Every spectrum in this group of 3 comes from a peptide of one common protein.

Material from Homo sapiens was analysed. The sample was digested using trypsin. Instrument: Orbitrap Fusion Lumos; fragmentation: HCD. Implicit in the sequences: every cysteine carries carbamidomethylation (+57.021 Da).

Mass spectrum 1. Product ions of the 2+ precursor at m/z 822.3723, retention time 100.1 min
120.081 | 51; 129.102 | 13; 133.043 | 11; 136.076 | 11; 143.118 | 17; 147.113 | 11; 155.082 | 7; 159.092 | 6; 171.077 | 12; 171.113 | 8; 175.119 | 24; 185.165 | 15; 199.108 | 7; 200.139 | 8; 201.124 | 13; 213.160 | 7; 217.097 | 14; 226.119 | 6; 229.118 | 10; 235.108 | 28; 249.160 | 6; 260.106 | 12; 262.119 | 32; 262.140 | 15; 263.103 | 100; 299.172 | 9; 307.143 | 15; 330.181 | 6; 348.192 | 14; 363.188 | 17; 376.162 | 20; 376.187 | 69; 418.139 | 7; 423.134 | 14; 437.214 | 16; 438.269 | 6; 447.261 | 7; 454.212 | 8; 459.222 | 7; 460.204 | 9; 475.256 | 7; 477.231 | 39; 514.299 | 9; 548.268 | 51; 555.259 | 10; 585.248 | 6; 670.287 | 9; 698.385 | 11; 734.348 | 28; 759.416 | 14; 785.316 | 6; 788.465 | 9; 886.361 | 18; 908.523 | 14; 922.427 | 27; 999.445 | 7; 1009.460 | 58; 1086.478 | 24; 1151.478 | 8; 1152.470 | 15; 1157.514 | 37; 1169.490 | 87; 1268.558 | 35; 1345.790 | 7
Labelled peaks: y1 +K at 147.113 | y2 +D at 262.140 | y3 +T at 363.188 | y4 +N at 477.231 | y5 +A at 548.268 | y6 +W at 734.348 | y8 +TS at 922.427 | y9 +S at 1009.460 | y10 +C at 1169.490 | y10++ at 585.248 | y11 +V at 1268.558 | b2 +FD at 263.103 | b3 +I at 376.187 | b4 +V at 475.256 | y1-H2O at 129.102 | y4-H2O at 459.222 | y4-NH3 at 460.204 | y10-H2O at 1151.478 | y10-NH3 at 1152.470 | a2 at 235.108 | a3 at 348.192 | a4 at 447.261 | int. IV-CO at 185.165 | int. DI-CO at 201.124 | int. IV at 213.160 | int. DI at 229.118 | int. VC at 260.106 | Imm-F at 120.081 | Imm-C(cam) at 133.043 | Imm-W at 159.092
Call: FDIVCSTSWANTDK
Confidence: firm, 99%

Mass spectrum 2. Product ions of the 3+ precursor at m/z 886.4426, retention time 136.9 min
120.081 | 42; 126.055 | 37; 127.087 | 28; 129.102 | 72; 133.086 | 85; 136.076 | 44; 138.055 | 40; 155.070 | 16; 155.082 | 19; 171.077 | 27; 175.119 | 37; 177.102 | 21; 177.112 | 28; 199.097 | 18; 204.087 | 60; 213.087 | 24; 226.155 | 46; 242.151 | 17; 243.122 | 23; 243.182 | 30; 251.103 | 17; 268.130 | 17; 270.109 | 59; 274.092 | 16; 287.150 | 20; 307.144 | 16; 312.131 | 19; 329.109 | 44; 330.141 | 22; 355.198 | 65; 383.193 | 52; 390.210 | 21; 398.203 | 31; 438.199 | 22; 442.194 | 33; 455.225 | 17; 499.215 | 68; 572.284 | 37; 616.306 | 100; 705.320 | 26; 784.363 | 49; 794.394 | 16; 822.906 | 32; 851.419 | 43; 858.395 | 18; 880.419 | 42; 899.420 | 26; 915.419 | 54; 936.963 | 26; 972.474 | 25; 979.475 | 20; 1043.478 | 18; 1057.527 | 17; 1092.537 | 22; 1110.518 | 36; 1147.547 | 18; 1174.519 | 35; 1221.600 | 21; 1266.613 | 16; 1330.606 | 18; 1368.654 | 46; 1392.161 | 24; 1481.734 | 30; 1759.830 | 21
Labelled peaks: y1 +R at 175.119 | y4 +AGS at 390.210 | y6 +PE at 616.306 | y10 at 1092.537 | y12 +FE at 1368.654 | y13 +I at 1481.734 | y14++ +Y at 822.906 | y15 +N(deam) at 1759.830 | y15++ at 880.419 | y16++ +L at 936.963 | y17++ +A at 972.474 | y19++ +GL at 1057.527 | b4 at 330.141 | b4-H2O at 312.131 | int. GLA at 242.151 | int. KPE at 355.198 | int. PEAGS at 442.194 | Imm-F at 120.081 | Imm-Y at 136.076
Call: GGNTLTGLALN(deam)YIFENSFKPEAGSR
Confidence: firm, 99%

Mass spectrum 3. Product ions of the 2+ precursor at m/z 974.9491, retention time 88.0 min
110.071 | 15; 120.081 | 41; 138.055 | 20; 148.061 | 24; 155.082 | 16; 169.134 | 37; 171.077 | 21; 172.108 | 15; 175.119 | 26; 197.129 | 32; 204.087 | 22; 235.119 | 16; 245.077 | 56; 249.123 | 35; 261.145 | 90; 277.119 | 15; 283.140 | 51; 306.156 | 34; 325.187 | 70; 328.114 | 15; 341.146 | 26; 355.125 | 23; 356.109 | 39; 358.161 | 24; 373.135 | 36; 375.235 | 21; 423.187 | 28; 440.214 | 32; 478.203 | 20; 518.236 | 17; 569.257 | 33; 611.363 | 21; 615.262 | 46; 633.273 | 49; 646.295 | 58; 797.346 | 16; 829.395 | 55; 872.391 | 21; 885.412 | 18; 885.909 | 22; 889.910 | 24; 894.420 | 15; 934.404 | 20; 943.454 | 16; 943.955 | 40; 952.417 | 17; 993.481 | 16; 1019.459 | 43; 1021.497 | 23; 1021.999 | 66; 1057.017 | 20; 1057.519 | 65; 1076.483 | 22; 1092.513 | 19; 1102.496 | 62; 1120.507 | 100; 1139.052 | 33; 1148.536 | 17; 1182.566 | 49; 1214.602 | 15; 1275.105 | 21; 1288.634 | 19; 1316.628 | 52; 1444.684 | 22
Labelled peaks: y1 +E at 148.061 | y2 +L at 261.145 | y5 +QDE at 633.273 | y7 +PV at 829.395 | b3 +APH at 306.156 | b5 +PD at 518.236 | b6 +Q at 646.295 | b8 +PE at 872.391 | b9 +F at 1019.459 | b10 +T at 1120.507 | b12 +PV at 1316.628 | b13 +Q at 1444.684 | y5-H2O at 615.262 | b10-H2O at 1102.496 | a10 at 1092.513 | a12 at 1288.634 | int. PVQ at 325.187 | int. PDQ at 341.146 | int. QDE-H2O at 355.125 | int. DEL at 358.161 | int. QDE at 373.135 | int. PVQD at 440.214 | int. HPDQ at 478.203 | int. PVQDE at 569.257 | Imm-H at 110.071 | Imm-F at 120.081
Call: APHPDQPEFTPVQDELE
Confidence: firm, 99%

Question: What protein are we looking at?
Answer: Collagen alpha-1(XIV) chain (COL14A1, Q05707).